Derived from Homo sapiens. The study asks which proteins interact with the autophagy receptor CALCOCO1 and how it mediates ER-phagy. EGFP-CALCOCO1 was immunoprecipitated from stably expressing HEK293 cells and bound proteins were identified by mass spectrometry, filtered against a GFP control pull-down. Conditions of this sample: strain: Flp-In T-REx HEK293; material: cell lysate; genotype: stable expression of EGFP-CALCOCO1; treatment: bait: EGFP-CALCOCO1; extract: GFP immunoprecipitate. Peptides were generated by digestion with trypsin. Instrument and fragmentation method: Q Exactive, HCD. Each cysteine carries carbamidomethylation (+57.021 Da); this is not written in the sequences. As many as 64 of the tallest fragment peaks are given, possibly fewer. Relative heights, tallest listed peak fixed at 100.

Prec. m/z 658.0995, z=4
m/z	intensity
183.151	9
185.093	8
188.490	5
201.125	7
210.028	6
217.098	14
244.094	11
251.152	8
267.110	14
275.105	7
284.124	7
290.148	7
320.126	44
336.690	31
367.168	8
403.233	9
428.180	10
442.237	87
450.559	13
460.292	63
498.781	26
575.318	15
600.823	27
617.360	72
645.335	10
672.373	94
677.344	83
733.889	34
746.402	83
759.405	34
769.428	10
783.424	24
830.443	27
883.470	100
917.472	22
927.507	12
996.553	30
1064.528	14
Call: KVTS[+27.9949]VVFHPSQDLVFSASPDATIR, probability 0.15; or KVTSVVFHPS[+27.9949]QDLVFSASPDATIR, probability 0.10; or [+27.9949]-KVTSVVFHPSQDLVFSASPDATIR, probability 0.05; or KVT[+27.9949]SVVFHPSQDLVFSASPDATIR, probability 0.05
Observed mass: 2628.369 Da
Explained peaks for the first candidate: 672.37 is y6, 677.34 is b12 2+, 460.29 is y4, 759.41 is y7, 733.89 is b13 2+, 336.69 is y6 2+, 830.44 is y8, 783.42 is b14 2+, 917.47 is y9, 575.32 is y5, 244.09 is internal QD, 428.18 is internal PSQD, 185.09 is internal PS, 284.12 is internal PDA, 201.13 is internal VT